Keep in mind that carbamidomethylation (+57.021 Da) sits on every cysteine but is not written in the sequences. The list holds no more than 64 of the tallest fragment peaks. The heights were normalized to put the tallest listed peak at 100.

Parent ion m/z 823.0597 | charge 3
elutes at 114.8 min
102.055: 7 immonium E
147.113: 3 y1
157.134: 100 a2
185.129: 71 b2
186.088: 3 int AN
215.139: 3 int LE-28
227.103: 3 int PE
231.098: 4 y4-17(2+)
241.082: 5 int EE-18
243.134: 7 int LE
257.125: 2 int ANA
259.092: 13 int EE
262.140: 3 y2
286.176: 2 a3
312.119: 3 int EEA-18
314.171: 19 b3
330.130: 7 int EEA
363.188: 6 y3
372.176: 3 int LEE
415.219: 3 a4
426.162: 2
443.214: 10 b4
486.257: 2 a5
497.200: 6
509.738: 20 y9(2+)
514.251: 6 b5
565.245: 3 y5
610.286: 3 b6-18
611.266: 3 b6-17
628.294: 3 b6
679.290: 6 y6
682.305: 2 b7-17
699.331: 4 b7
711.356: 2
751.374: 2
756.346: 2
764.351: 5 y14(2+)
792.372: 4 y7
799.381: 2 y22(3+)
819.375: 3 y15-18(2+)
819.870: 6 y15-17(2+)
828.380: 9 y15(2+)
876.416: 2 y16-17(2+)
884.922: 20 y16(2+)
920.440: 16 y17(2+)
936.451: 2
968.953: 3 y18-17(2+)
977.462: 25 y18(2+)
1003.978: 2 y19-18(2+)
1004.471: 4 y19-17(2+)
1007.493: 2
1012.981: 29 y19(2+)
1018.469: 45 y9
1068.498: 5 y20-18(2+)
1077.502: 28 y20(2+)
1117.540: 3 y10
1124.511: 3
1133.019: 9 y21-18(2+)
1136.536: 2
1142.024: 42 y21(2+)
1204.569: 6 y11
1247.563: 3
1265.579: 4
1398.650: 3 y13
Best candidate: ALEEANALQEGHSVPEINSDTDK
Estimated probability: 99%
Lower-ranked matches: none
Calculated mass: 2466.1510 Da
Explained intensity: 95%
Cleavages seen: 19 of 22
Protein's organism: Homo sapiens
Observed mass: 2466.157 Da
Residues the ladder does not order: G11-H12, P15-E16, S19-D20

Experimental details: Taxonomy: Homo sapiens. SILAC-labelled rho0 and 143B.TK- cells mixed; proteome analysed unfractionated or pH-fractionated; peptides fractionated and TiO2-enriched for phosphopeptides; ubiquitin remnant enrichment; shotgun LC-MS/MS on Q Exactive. Proteolytic enzyme: trypsin. Which fragmentation method? HCD.